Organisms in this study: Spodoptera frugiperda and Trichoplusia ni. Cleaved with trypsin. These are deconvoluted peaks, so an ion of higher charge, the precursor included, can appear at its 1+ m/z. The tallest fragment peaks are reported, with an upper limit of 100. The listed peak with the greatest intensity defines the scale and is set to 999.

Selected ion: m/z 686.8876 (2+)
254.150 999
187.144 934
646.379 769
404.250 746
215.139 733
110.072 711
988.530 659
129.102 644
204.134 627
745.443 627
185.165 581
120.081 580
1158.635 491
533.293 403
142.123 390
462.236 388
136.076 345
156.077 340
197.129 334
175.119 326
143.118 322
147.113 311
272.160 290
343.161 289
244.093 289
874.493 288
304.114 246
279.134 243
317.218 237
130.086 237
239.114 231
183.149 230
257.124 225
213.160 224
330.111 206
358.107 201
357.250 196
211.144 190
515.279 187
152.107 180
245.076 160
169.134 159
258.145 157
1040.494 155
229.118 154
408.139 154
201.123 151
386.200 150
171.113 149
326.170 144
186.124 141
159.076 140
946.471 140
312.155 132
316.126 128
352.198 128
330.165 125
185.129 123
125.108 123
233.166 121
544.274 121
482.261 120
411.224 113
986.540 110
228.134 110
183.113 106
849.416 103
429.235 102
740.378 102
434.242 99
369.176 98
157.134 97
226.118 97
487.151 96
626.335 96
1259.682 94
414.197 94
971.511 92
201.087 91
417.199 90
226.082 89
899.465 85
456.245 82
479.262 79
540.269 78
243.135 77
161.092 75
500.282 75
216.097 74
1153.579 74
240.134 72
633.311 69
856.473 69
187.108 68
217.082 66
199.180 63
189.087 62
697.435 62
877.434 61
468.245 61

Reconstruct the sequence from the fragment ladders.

Given a precursor m/z of 686.8876 and a charge of 2+, the neutral mass equals 1371.761 Da.

y ladder, read from the C-terminal end, beginning with water plus a proton (19.018):
y1 147.113: +128.095 = K
y2 204.134: +57.021 = G
y3 317.218: +113.084 = L/I
y4 404.250: +87.032 = S
y5 533.293: +129.043 = E
y6 646.379: +113.086 = L/I
y7 745.443: +99.064 = V
y8 874.493: +129.050 = E
y9 988.530: +114.037 = N
y11 1158.635: +170.105 = a gap that fits A + V, or G + L/I (order open)
y12 1259.682: +101.047 = T
From the end of the y ladder to the whole peptide (MH+): 113.09 = L/I

b series, N-terminal residue first, counted from a proton (1.007):
b2 215.139: +214.132 = a gap that fits L/I + T (order open)
b3 272.160: +57.021 = G

Across the two ladders, b 272.160 to the complement of y 988.530: 113.09 = L/I

matched_peptide = LTGLNEVLESLGK; calculated_mass = 1371.761 Da. The mass differences alone cannot distinguish L from I.

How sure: 99%
Peaks accounted for: 147.113 is y1, 204.134 is y2, 317.218 is y3, 404.250 is y4, 533.293 is y5, 646.379 is y6, 745.443 is y7, 874.493 is y8, 988.530 is y9, 1158.635 is y11, 1259.682 is y12, 215.139 is b2, 272.160 is b3, 129.102 is y1-H2O, 130.086 is y1-NH3, 186.124 is y2-H2O, 187.108 is y2-NH3, 515.279 is y5-H2O, 856.473 is y8-H2O, 429.235 is y8-NH3²⁺, 971.511 is y9-NH3, 197.129 is b2-H2O, 254.150 is b3-H2O, 482.261 is b5-NH3, 187.144 is a2, 143.118 is internal-GL-CO, 159.076 is internal-TG, 171.113 is internal-GL, 183.113 is internal-SL-H2O, 185.165 is internal-VL-CO, 189.087 is internal-ES-CO, 201.123 is internal-SL, 213.160 is internal-VL, 216.097 is internal-NE-CO, 217.082 is internal-ES, 226.082 is internal-NE-H2O, 228.134 is internal-LN, 229.118 is internal-EV, 240.134 is internal-SLG-H2O, 243.135 is internal-LE, 244.093 is internal-NE, 258.145 is internal-SLG, 312.155 is internal-LES-H2O, 330.165 is internal-LES, 343.161 is internal-NEV, 386.200 is internal-TGLN, 414.197 is internal-GLNE, 456.245 is internal-LNEV